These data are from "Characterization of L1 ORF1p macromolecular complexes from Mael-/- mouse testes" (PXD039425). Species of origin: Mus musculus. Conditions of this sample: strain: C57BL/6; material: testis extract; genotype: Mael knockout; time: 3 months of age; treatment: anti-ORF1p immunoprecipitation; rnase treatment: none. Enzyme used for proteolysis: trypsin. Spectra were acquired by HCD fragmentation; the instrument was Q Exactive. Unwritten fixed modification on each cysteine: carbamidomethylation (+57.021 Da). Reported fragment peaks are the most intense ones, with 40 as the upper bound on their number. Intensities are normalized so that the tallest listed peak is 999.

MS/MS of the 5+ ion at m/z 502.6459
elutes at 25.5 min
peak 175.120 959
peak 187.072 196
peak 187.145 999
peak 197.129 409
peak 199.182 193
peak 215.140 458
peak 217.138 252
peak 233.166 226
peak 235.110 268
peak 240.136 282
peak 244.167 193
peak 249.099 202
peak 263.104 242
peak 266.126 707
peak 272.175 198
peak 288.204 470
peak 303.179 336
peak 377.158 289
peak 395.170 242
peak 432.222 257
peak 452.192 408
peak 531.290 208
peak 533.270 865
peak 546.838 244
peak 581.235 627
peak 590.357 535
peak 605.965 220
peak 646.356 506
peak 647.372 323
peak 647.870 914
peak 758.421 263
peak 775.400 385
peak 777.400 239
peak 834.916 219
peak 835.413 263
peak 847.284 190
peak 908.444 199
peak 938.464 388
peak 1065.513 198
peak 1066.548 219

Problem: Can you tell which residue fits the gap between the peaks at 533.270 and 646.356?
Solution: Observed 113.086, residue mass 113.084, matched to leucine or isoleucine (L/I).

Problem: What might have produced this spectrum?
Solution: HQEGEIFDTEKEKYEITEQR, 99%

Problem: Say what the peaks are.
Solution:
187.145: internal-IT-CO
175.120: y1
533.270: y4
266.126: b2
581.235: b5
646.356: y5
215.140: internal-IT
197.129: internal-IT-H2O
452.192: b4
938.464: y7
775.400: y6
303.179: y2
377.158: b3-H2O
235.110: internal-FD-CO
835.413: y13++ isotope
432.222: y3
263.104: internal-FD
395.170: b3
777.400: y12++
605.965: y14+++
834.916: y13++
249.099: b2-NH3
908.444: y14++
187.072: internal-EG

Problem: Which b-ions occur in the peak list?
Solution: b2, b3, b4 and b5.

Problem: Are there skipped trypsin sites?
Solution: Cleavage did not occur after K11 and K13; the total is 2.

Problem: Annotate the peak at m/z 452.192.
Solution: m/z 452.192: b4, the first 4 residues (HQEG), charge 1+.

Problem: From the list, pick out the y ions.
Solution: y1, y2, y3, y4, y5, y6, y7, y12, y13 and y14.